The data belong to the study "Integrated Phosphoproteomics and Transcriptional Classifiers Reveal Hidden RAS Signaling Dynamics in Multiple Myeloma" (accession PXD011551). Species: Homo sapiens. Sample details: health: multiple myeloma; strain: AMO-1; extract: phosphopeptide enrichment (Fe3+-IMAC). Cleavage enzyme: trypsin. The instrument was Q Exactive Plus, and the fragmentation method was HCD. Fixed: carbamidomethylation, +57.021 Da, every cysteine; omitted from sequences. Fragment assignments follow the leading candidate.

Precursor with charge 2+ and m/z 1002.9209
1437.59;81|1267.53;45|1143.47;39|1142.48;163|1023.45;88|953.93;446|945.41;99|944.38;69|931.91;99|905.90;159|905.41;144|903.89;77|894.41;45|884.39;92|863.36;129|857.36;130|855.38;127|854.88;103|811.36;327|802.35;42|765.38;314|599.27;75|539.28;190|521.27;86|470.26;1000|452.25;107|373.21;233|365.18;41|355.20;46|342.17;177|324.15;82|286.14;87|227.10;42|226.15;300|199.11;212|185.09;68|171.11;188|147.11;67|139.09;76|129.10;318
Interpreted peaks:
147.11 → y1 +K
373.21 → y3 +PE
470.26 → y4 +P
863.36 → y7 +PES[+79.9663]
199.11 → b2 +TP
286.14 → b3 +S
884.39 → b8
1142.48 → b10 +EE
129.10 → y1-H2O
355.20 → y3-H2O
452.25 → y4-H2O
539.28 → y5-H3PO4
765.38 → y7-H3PO4
894.41 → y8-H3PO4
1023.45 → y9-H3PO4
1267.53 → y11-H3PO4
811.36 → y14-H3PO4²⁺
854.88 → y15-H3PO4²⁺
365.18 → b4-H2O
1437.59 → b13-H3PO4
171.11 → a2
953.93 → parent-H3PO4²⁺
185.09 → int(PS)
226.15 → int(PK)
227.10 → int(EP)
324.15 → int(PPE)
599.27 → int(PKEED)
855.38 → y15-H3PO4²⁺+i
Best match: TPSPKEEDEEPES[+79.9663]PPEK (prob. 99%)
Modified residues: phosphorylation on S13 | Elemental formula: C81H126N19O38P | Calculated monoisotopic mass: 2003.8249 Da | Error: +1.2 ppm | Backbone bonds with an ion: 7 of 16 | From protein: Nuclear ubiquitous casein and cyclin-dependent kinase substrate 1 (NUCKS1, Q9H1E3) | Position in protein: 202-218 | Taxon: Homo sapiens | Measured neutral mass: 2003.827 Da | Order taken from the database: T1-P2, P4-D8, P11-S13, P15-E16